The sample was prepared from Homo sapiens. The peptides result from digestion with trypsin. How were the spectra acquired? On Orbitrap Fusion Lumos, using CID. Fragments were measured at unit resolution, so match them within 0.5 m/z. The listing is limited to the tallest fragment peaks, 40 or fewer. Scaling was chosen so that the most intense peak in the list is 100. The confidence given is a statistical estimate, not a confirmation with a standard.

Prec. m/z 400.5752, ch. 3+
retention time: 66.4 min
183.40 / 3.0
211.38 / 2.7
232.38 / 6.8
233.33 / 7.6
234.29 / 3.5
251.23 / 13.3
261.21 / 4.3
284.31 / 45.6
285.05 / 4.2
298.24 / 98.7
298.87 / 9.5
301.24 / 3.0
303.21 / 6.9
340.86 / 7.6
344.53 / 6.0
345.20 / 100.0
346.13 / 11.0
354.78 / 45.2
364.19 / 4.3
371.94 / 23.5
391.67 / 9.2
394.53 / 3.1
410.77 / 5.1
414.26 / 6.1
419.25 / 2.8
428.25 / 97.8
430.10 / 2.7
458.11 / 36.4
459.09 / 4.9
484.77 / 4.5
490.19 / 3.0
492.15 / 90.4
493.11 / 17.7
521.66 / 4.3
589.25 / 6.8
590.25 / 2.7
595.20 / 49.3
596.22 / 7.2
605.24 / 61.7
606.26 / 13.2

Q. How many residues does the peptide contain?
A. 8 residues long.

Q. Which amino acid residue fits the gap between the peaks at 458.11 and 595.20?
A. A difference of 137.09 is observed; it matches histidine (H), residue mass 137.06.

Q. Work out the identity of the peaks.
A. 345.20 -> y3 | 298.24 -> b3^2+ | 428.25 -> y7^2+ or b5^2+ | 492.15 -> y4 | 605.24 -> y5 | 595.20 -> b3 | 354.78 -> b4^2+ | 458.11 -> b2 | 371.94 -> y6^2+ | 493.11 -> y4 13C | 606.26 -> y5 13C | 596.22 -> b3 13C | 303.21 -> y5^2+ | 459.09 -> b2 13C | 484.77 -> b6^2+ | 430.10 -> a2

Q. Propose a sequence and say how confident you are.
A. (tmt)-DLHLFLGR, probability 0.99

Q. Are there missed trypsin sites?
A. Zero missed sites.

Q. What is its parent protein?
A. ATP-dependent RNA helicase DDX54 (DDX54, Q8TDD1), residues 452 to 459.